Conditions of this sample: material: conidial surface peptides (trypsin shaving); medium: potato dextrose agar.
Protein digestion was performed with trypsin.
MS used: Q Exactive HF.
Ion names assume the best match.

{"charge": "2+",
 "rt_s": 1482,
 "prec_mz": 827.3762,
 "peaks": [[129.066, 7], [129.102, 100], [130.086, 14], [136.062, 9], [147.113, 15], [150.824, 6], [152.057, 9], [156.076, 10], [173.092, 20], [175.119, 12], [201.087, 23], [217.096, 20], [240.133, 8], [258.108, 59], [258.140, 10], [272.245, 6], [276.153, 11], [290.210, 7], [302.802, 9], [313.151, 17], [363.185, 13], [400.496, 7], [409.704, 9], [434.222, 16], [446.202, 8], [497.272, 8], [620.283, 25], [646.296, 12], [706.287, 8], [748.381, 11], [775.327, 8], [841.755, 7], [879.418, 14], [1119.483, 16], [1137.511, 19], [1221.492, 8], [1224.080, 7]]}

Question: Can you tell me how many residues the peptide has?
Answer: 15 residues in total.

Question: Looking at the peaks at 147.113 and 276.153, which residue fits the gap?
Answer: Taking the difference yields 129.040, in agreement with glutamate (E), residue mass 129.043.

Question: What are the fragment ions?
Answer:
147.113  y1 +K
276.153  y2 +E
363.185  y3 +S
434.222  y4 +A
620.283  y6 +GE
748.381  y7 +K
879.418  y8 +M
1137.511  y10 +EE
201.087  b2 +AE
258.108  b3 +G
646.296  b6 +MKE
775.327  b7 +E
129.102  y1-18
130.086  y1-17
258.140  y2-18
1119.483  y10-18
173.092  a2
446.202  int EGMK

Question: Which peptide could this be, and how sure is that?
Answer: AEGMKEEMKGEASEK [firm, 99%]

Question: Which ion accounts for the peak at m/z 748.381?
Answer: Peak m/z 748.381 -> y7: the last 7 residues (KGEASEK), charge 1+.

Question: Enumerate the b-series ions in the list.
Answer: b2, b3, b6 and b7.

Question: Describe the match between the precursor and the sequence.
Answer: -0.4 ppm, based on a calculated m/z of 827.3766.

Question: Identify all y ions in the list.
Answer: y1, y2, y3, y4, y6, y7, y8 and y10.